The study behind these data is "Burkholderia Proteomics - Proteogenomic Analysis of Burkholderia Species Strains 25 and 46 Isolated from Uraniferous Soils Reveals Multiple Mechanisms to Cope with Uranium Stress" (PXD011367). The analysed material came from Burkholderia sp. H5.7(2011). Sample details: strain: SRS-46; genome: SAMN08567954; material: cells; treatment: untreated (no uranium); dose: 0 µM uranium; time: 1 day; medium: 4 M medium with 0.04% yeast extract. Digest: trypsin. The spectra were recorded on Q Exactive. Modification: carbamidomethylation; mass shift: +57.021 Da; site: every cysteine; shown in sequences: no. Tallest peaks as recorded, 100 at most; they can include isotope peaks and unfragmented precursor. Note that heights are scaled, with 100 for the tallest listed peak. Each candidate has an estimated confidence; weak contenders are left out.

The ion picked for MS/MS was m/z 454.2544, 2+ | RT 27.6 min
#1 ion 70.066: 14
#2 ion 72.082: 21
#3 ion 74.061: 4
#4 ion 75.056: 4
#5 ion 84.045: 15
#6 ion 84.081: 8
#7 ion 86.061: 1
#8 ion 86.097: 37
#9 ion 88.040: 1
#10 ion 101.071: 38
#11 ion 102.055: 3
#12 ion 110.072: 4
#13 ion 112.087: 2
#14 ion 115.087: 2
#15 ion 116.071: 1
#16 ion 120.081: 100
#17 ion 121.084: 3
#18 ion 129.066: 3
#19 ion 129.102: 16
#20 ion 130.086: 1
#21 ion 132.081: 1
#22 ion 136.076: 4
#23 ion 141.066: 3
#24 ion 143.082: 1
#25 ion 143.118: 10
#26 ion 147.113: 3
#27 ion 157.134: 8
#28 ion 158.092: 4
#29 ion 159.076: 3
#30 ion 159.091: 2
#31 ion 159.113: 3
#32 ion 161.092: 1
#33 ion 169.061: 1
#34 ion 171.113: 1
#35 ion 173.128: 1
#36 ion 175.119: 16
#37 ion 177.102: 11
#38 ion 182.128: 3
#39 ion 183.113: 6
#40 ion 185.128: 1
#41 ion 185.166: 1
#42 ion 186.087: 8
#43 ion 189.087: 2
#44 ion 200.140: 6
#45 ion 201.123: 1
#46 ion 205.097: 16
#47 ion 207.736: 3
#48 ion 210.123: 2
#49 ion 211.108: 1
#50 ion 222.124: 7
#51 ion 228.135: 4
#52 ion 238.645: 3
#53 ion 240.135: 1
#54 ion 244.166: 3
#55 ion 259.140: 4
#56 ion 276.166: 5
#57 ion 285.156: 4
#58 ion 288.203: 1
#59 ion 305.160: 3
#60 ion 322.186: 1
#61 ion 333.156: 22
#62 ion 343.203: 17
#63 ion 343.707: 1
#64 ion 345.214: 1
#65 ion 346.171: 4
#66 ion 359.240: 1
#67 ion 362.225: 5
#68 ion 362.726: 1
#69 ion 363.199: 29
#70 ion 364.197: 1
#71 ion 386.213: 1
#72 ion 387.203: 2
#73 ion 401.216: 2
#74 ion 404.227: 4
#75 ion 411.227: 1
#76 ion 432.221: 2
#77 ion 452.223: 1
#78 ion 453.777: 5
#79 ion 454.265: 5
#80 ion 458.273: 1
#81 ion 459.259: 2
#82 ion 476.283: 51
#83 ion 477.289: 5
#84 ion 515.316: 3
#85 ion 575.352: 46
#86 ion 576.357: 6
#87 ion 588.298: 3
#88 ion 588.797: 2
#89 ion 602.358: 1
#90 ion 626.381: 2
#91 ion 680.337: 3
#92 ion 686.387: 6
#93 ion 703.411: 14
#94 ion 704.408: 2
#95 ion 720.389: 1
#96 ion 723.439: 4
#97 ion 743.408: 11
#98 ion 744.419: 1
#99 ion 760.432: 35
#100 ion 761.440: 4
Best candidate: FGQVLSTR (near certain, 99%)
Modifications: none | Formula: C40H66N12O12 | Monoisotopic mass: 906.4923 Da | Bonds covered: 7 of 7
Annotated peaks:
175.119,y1
276.166,y2
363.199,y3
476.283,y4
238.645,y4++
575.352,y5
703.411,y6
760.432,y7
205.097,b2
333.156,b3
432.221,b4
158.092,y1-NH3
259.140,y2-NH3
346.171,y3-NH3
458.273,y4-H2O
459.259,y4-NH3
686.387,y6-NH3
343.203,y6-H2O++
743.408,y7-NH3
177.102,a2
305.160,a3
404.227,a4
161.092,int. ST-CO
173.128,int. LS-CO
183.113,int. LS-H2O
186.087,int. GQ
189.087,int. ST
200.140,int. QV-CO
201.123,int. LS
228.135,int. QV
285.156,int. GQV
72.082,immonium V
74.061,immonium T
84.045,immonium Q-NH3
86.097,immonium L/I
101.071,immonium Q
112.087,immonium R-NH3
120.081,immonium F
121.084,immonium F isotope
343.707,y6-H2O++ isotope
477.289,y4 isotope
576.357,y5 isotope
704.408,y6 isotope
761.440,y7 isotope